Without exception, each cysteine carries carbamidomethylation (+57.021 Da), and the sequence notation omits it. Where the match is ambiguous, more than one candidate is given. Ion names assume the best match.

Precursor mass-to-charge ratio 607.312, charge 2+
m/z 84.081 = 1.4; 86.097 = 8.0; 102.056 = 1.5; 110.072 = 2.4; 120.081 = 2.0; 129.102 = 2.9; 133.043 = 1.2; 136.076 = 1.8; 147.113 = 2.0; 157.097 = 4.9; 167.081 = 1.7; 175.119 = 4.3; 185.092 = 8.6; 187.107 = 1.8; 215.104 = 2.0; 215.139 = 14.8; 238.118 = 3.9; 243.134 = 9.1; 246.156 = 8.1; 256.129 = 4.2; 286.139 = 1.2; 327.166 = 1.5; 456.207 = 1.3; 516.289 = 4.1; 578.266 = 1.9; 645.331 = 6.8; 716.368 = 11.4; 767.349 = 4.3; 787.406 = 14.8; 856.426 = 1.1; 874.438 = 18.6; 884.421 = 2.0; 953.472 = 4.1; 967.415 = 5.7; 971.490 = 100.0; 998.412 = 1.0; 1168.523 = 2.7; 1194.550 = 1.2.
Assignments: imm(L/I) 86.097 | imm(E) 102.056 | internal PS-CO 157.097 | internal PS-H2O 167.081 | y1 175.119 | internal PS 185.092 | a2 215.139 | internal PSA-H2O 238.118 | b2 243.134 | internal PSA 256.129 | internal PSAA 327.166 | internal PSAAE 456.207 | y4 516.289 | y5 645.331 | y6 716.368 | y7 787.406 | y8-H2O 856.426 | y8 874.438 | y9-H2O 953.472 | y9 971.490
Best hit: LEPSAAENNLR, 99%
PTMs: none
Calculated monoisotopic mass: 1212.6099 Da
Explained intensity: 83%
Bonds covered: 7 of 10
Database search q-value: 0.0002
Observed mass: 1212.609 Da

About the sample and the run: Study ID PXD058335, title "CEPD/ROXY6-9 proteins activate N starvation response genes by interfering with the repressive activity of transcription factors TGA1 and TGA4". The sample is from Arabidopsis thaliana. The sample: strain: Col-0; material: root; treatment: biotin 150 µM, 1 h; extract: streptavidin pull-down of biotinylated proteins. Proteolytic enzyme: trypsin. Instrument of acquisition: Q Exactive HF. Processing: isotope clusters collapsed and converted to charge 1; other peaks left as measured.